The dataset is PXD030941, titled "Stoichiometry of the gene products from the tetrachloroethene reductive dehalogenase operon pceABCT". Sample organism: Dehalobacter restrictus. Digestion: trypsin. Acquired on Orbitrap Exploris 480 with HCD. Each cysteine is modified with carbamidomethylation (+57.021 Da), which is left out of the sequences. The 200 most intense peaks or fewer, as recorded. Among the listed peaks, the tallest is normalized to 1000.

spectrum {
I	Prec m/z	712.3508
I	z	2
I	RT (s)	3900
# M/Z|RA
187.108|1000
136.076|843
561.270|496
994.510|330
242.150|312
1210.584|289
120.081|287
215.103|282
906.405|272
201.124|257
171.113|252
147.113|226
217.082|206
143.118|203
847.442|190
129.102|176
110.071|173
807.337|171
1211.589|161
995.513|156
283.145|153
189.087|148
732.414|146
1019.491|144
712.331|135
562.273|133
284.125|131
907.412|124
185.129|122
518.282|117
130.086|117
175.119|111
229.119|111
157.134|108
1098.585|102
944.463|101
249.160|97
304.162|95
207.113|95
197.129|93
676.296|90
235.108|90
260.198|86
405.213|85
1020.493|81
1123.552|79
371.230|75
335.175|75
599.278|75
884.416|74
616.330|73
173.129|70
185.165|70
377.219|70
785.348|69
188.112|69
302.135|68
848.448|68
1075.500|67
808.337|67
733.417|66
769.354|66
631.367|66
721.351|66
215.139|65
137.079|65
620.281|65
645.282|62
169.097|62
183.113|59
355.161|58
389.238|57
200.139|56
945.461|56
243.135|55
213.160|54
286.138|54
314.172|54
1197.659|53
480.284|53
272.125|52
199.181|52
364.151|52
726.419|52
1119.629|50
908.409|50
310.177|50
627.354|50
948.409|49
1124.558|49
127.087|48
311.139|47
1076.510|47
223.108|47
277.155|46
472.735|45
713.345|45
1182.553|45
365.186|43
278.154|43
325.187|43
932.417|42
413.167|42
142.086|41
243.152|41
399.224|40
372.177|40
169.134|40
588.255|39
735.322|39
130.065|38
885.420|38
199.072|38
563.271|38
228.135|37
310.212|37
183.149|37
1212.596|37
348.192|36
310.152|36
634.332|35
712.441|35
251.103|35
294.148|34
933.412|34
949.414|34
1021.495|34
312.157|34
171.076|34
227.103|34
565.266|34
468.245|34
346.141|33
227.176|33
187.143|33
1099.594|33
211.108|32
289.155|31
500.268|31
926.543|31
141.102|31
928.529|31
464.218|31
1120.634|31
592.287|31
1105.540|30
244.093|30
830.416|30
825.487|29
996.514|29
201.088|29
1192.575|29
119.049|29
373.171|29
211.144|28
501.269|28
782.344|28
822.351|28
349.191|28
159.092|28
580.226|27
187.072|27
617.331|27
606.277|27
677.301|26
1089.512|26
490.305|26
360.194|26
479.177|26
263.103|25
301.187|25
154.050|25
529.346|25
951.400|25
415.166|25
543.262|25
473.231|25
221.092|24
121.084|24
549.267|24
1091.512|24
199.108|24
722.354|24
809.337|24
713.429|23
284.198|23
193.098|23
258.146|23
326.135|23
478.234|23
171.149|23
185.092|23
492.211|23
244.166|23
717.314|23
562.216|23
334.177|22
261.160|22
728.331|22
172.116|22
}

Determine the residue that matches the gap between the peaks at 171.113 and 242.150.
The observed gap, 71.037, agrees with the residue mass of alanine (A), 71.037.

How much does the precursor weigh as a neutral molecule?
Neutral mass: 1422.687 Da; formula: (m/z − 1.00728) × 2.

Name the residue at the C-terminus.
K = lysine.

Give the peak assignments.
m/z 147.113: y1 +K
m/z 278.154: y2 +M
m/z 335.175: y3 +G
m/z 464.218: y4 +E
m/z 561.270: y5 +P
m/z 676.296: y6 +D
m/z 807.337: y7 +M
m/z 906.405: y8 +V
m/z 1019.491: y9 +I
m/z 1182.553: y10 +Y
m/z 171.113: b2 +GL
m/z 242.150: b3 +A
m/z 405.213: b4 +Y
m/z 129.102: y1-H2O
m/z 130.086: y1-NH3
m/z 543.262: y5-H2O
m/z 143.118: a2
m/z 377.219: a4
m/z 284.125: int PEG
m/z 346.141: int VMD
m/z 348.192: int LAY
m/z 415.166: int PEGM
m/z 136.076: immonium Y
m/z 137.079: immonium Y iso1
m/z 172.116: b2 iso1
m/z 243.152: b3 iso1
m/z 562.273: y5 iso1
m/z 563.271: y5 iso2
m/z 677.301: y6 iso1
m/z 808.337: y7 iso1
m/z 809.337: y7 iso2
m/z 907.412: y8 iso1
m/z 908.409: y8 iso2
m/z 1020.493: y9 iso1
m/z 1021.495: y9 iso2

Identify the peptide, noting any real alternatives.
{"GLAYIVMDPEGMK": "99%"}
Likely also present: DVSEFDTLEELK (2+), giving b2 215.103, y2 260.198, b3 302.135, y3 389.238, y4 518.282, y5 631.367, y6 732.414, y7 847.442, y8 994.510, y9 1123.552, y10 1210.584